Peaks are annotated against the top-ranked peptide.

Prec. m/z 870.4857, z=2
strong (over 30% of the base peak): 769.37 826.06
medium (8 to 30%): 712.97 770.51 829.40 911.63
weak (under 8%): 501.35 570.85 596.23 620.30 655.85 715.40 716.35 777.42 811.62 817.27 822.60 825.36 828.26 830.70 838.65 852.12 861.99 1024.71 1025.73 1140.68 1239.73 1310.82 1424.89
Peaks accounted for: b(5) 829.40, y(9) 911.63, b(4) 716.35, b(9) 1239.73, y(10) 1024.71, b(10) 1310.82, b(8) 1140.68, y(5) 501.35, y(7) 715.40, b(11) 1424.89
Proposed peptide: [TMT6plex]-EIDELPVDVANLLA
Posterior probability: 0.99
Modified residues: a TMT 6/10/11-plex tag on the N-terminus; Elemental formula: C75[13C]4H131N16[15N]O26; Protein: RNA helicase (PAPYR_2619, A0ABQ8UPS0); Position in protein: 396-409; Species: Paratrimastix pyriformis; Neutral mass: 1738.957 Da; Specificity: one end was not made by the enzyme

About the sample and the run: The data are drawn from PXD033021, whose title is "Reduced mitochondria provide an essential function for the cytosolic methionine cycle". Sample source (organism): Paratrimastix pyriformis. Conditions of this sample: material: cells; tmt channels: differential centrifugation subcellular fractions (LOPIT). Cleaved with trypsin. Spectra from Orbitrap Fusion, fragmentation method CID. Fragments were measured at unit resolution, so match them within 0.5 m/z.